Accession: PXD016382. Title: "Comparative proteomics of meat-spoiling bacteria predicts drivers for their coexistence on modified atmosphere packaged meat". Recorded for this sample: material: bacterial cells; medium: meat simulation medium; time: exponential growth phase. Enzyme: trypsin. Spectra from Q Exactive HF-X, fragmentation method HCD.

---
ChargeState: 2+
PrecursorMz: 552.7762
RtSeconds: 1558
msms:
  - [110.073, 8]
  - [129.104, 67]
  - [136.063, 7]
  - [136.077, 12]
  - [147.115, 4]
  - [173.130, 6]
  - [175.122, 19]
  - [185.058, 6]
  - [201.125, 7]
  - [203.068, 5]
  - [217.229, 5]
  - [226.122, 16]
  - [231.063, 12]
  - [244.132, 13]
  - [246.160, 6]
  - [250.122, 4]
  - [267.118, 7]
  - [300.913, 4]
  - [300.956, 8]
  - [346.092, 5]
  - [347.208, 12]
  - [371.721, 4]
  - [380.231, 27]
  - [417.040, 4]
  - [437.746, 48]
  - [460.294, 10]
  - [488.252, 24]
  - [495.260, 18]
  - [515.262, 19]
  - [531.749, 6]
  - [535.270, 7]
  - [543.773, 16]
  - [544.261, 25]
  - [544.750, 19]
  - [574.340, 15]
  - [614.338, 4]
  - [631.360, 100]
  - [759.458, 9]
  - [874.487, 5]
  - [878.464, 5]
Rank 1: DDDKGNLTAR, probability 99%
Formula: C43H73N15O19; Monoisotopic mass: 1103.5207 Da; Mass error: +15.5 ppm; Share of listed intensity explained: 59%; Bonds covered: 9 of 9
Marked peaks: 175.122 y1, 246.160 y2, 347.208 y3, 460.294 y4, 574.340 y5, 631.360 y6, 759.458 y7, 380.231 y7(2+), 874.487 y8, 437.746 y8(2+), 495.260 y9(2+), 231.063 b2, 346.092 b3, 614.338 y6-NH3, 371.721 y7-NH3(2+), 203.068 a2, 543.773 precursor-H2O(2+), 544.261 precursor-NH3(2+), 244.132 int. DK